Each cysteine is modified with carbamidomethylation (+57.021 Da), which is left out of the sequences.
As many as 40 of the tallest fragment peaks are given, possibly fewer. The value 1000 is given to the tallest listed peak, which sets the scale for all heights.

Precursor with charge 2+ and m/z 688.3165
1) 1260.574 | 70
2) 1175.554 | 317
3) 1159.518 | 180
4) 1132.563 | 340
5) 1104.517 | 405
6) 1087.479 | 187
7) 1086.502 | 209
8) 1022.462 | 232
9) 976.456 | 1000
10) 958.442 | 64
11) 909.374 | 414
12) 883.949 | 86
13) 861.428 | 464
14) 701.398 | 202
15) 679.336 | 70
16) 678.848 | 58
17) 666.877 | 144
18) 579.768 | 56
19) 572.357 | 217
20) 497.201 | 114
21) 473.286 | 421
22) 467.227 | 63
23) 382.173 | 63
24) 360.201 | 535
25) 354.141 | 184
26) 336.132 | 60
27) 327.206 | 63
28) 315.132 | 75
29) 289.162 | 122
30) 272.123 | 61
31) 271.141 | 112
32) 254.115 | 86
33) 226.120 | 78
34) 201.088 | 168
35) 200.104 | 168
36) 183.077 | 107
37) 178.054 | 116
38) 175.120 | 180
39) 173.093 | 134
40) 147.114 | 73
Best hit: EAAQDCEVLGQR 0.99
Theoretical neutral mass: 1374.6198 Da; Mass error: -1.0 ppm; Explained intensity: 67%; Backbone bonds with an ion: 9 of 11; From protein: Thromboxane-A synthase (TBXAS1, P24557); Organism: Homo sapiens; Observed mass: 1374.618 Da; Order taken from the database: E1-A2, G10-Q11
Annotation: a2 = 173.09; y1 = 175.12; b2-H2O = 183.08; int AQ = 200.10; b2 = 201.09; b3-H2O = 254.12; int AAQ = 271.14; b3 = 272.12; int AQD = 315.13; y3 = 360.20; b4-H2O = 382.17; y4 = 473.29; b5-H2O = 497.20; y5 = 572.36; y10-NH3++ = 579.77; y6 = 701.40; y7 = 861.43; y8-H2O = 958.44; y8 = 976.46; y9-H2O = 1086.50; y9 = 1104.52; y10 = 1175.55

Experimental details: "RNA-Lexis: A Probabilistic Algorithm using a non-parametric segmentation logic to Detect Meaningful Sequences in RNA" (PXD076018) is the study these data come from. Source species: Homo sapiens. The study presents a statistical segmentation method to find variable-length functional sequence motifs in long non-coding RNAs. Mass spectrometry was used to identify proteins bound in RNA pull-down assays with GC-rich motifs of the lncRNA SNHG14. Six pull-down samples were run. Enzymatic digestion was performed using trypsin. MS/MS acquired on Orbitrap Exploris 480. Note that fragments of known charge are reported as if singly charged.